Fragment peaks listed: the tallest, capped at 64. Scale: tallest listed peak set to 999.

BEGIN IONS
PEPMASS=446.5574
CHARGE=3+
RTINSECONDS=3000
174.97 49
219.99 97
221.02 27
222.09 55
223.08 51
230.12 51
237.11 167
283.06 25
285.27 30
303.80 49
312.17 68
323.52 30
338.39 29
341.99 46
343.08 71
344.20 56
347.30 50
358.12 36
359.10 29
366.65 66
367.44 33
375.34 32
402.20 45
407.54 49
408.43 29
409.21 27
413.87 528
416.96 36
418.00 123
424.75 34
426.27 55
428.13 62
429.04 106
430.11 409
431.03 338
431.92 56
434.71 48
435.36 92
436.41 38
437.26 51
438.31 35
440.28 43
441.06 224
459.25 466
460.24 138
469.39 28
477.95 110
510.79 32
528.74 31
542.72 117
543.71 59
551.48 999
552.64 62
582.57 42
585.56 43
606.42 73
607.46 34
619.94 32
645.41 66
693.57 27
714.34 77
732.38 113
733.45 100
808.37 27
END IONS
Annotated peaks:
ion	m/z
y2	312.17
y3	459.25
y4	606.42
y5++	347.30
y7++	477.95
y8++	551.48
y9++	619.94
y9+++	413.87
b2	237.11
b5	645.41
b6	732.38
b6++	366.65
y3 13C	460.24
y4 13C	607.46
Best match: VHFFNSFFHR - 99%
Formula: C66H84N18O13 | Matched intensity: 47% | Bond coverage: 7 of 9 | Source protein: Sentrin-specific protease 5 (SENP5, Q96HI0) | Residues: 603-612 | Taxon: Homo sapiens

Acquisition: The sample comes from Homo sapiens. Protein digestion was performed with trypsin. Mass spectrometer LTQ Orbitrap Velos, fragmentation CID. Low-resolution MS/MS; allow 0.5 m/z on fragment masses.